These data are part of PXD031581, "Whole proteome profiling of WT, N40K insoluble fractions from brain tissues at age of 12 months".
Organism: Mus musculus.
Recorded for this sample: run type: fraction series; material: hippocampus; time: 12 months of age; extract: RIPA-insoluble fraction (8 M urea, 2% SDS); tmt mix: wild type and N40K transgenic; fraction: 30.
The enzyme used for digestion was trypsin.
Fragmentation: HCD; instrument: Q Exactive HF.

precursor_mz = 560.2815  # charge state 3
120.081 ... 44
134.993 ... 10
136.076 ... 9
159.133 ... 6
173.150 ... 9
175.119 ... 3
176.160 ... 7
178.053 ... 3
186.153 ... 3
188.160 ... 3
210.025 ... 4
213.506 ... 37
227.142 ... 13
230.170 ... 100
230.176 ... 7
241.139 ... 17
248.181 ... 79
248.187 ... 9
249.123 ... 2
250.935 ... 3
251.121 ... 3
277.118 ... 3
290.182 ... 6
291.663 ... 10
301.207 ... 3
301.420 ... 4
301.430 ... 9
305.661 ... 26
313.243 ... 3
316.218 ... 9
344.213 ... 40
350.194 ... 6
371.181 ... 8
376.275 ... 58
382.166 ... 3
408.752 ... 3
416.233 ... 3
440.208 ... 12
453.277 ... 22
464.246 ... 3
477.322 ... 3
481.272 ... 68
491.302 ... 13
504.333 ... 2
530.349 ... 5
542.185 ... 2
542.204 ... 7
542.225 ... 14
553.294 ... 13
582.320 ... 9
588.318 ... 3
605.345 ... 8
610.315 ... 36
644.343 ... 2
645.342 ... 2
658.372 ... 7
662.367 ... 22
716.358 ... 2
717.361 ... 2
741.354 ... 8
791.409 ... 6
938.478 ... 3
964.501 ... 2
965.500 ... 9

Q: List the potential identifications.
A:
* [TMT6plex]-NHEMFEGNDK[TMT6plex] [very strong, 99%]

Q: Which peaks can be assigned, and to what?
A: 120.081 [imm. F] | 230.170 [intact tag] | 241.139 [b2++] | 249.123 [int FE-CO] | 277.118 [int FE] | 305.661 [b3++] | 316.218 [a1] | 344.213 [b1] | 371.181 [b4++] | 376.275 [y1] | 453.277 [a2] | 464.246 [b2-NH3] | 481.272 [b2] | 491.302 [y2] | 582.320 [a3] | 588.318 [y3-NH3] | 605.345 [y3] | 610.315 [b3] | 645.342 [y4-NH3] | 662.367 [y4] | 741.354 [b4] | 791.409 [y5] | 938.478 [y6]

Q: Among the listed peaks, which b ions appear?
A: b1, b2, b3 and b4.

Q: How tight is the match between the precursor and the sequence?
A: m/z calculated: 560.2802. Resulting error: +2.4 ppm.

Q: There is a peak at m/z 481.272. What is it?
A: m/z 481.272, ion b2, the first 2 residues (NH), charge 1+.